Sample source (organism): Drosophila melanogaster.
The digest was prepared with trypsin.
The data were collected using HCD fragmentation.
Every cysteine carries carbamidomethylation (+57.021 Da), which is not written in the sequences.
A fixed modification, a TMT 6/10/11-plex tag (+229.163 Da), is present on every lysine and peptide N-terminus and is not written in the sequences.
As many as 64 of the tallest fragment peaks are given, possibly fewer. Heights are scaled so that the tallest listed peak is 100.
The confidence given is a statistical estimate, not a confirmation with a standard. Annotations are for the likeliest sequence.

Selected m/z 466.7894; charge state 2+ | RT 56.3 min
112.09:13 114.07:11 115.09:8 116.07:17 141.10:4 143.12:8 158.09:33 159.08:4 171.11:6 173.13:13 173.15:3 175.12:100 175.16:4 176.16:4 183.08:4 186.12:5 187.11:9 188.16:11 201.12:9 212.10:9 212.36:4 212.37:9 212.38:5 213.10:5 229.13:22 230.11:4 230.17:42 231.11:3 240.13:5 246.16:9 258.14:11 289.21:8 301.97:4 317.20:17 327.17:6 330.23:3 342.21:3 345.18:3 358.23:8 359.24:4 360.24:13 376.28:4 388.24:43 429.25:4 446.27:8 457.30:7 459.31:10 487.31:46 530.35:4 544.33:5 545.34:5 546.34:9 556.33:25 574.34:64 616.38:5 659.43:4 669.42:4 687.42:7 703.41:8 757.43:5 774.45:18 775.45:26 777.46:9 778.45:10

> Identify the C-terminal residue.
That is arginine (R).

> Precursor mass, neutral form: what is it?
It comes to 931.564 Da, via (m/z − 1.00728) × 2.

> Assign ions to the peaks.
imm(R-NH3) (112.09) | internal AV-CO (143.12) | y1-NH3 (158.09) | internal AV (171.11) | internal SI-CO (173.13) | y1 (175.12) | internal VS (187.11) | internal SI (201.12) | y2-NH3 (229.13) | tag ion (230.17) | internal AVS-H2O (240.13) | y2 (246.16) | internal AVS (258.14) | a1 (289.21) | b1 (317.20) | y3-NH3 (342.21) | y3 (359.24) | a2 (360.24) | b2 (388.24) | y4-NH3 (429.25) | y4 (446.27) | a3 (459.31) | b3 (487.31) | y5 (545.34) | a4 (546.34) | b4-H2O (556.33) | b4 (574.34) | y6 (616.38) | a5 (659.43) | b5-H2O (669.42) | b5 (687.42)

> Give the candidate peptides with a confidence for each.
SAVSIAR
Posterior probability: 0.99
Runners-up: none

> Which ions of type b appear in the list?
b1, b2, b3, b4 and b5.

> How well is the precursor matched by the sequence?
The calculated m/z comes out at 466.7900, for an error of -1.2 ppm.

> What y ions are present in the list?
y1, y2, y3, y4, y5 and y6.